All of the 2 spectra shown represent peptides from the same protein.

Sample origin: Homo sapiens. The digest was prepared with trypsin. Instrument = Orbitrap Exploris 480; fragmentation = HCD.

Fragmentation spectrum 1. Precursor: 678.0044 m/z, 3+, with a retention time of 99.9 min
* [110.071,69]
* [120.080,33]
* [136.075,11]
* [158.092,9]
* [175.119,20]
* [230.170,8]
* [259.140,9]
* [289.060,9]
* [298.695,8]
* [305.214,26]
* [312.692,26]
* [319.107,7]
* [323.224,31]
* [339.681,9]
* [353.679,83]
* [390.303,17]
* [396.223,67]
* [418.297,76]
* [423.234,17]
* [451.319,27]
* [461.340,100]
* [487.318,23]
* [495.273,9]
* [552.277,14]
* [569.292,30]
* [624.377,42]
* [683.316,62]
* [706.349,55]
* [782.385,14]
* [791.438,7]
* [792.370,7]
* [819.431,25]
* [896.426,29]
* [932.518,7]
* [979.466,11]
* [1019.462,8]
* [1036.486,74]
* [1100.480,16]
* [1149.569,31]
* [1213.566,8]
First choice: [TMTpro]-LC[Trioxidation]HLLGM[Oxidation]NVMEFTR (0.90)
What each peak is:
- b3++, 353.679
- b1+, 418.297
- y9-CH4SO+, 1036.486
- imm(H), 110.071
- y5+, 683.316
- b3+, 706.349
- imm(F), 120.080
- y10-CH4SO+, 1149.569
- b2+, 569.292
- y7+, 896.426
- whole tag, 305.214
- b4+, 819.431
- y1+, 175.119
- y3+, 423.234
- a1+, 390.303
- y9+, 1100.480
- y6+, 782.385
- y4+, 552.277
- y8-CH4SO+, 979.466
- y2-NH3+, 259.140
- y1-NH3+, 158.092
- b6++, 495.273
- internal-C[Trioxidation]H, 289.060
- y10+, 1213.566
- b5+, 932.518
- a4+, 791.438
- internal-GM[Oxidation]N, 319.107

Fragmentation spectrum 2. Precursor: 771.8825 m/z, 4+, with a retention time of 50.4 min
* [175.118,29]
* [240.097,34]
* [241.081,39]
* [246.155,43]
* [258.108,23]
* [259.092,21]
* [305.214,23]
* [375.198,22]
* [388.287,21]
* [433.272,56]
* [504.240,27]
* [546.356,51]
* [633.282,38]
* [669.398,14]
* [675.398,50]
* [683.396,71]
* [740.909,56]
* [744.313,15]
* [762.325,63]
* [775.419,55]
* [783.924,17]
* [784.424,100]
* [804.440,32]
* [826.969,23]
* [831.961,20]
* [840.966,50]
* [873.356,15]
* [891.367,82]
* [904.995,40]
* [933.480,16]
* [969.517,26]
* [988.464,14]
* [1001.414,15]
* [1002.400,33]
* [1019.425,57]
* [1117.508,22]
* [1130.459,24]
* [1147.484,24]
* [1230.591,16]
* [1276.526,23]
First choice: [TMTpro]-QLEEEK[TMTpro]N[Deamidated]SLQEQQEEEEEAR (0.99)
What each peak is:
- b8++, 784.424
- y7+, 891.367
- b6++, 683.396
- y6+, 762.325
- y8+, 1019.425
- b7++, 740.909
- b1+, 433.272
- b8-H2O++, 775.419
- b2+, 546.356
- b9++, 840.966
- b3+, 675.398
- y2+, 246.155
- b10++, 904.995
- internal-EE-H2O, 241.081
- y5+, 633.282
- internal-QE-H2O, 240.097
- y8-NH3+, 1002.400
- b4+, 804.440
- y1+, 175.118
- y4+, 504.240
- b11++, 969.517
- y9-NH3+, 1130.459
- y9+, 1147.484
- internal-QE, 258.108
- y10+, 1276.526
- whole tag, 305.214
- y3+, 375.198
- internal-EE, 259.092
- b9-H2O++, 831.961
- b5+, 933.480
- y6-H2O+, 744.313
- y7-H2O+, 873.356
- y8-H2O+, 1001.414

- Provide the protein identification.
  Myosin-10 (MYH10, P35580).